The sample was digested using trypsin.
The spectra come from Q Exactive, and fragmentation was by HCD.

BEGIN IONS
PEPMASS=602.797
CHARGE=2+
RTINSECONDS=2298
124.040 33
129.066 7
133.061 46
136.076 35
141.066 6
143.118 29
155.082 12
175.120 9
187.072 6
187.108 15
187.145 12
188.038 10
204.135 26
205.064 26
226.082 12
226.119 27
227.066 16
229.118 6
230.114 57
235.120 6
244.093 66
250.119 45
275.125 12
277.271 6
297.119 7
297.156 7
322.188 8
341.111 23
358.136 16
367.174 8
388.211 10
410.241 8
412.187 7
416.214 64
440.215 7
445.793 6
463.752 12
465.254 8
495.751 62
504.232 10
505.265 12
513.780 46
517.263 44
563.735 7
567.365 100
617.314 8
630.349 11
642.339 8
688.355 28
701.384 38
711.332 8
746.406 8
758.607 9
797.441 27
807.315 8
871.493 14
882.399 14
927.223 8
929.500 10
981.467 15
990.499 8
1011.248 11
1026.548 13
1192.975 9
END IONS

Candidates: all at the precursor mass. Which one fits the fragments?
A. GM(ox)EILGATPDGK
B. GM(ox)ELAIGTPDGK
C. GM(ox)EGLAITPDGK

GM(ox)EGLAITPDGK, listed as C. Totals of matched b and y ions: 5 for A, 5 for B and 7 for C.

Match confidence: almost certain, 99%
Labelled peaks:
b2-CH4SO 141.066
y2-NH3 187.108
y2 204.135
b2 205.064
y4 416.214
b5-CH4SO 440.215
y5 517.263
y6 630.349
y7 701.384
y8-NH3 797.441
y9 871.493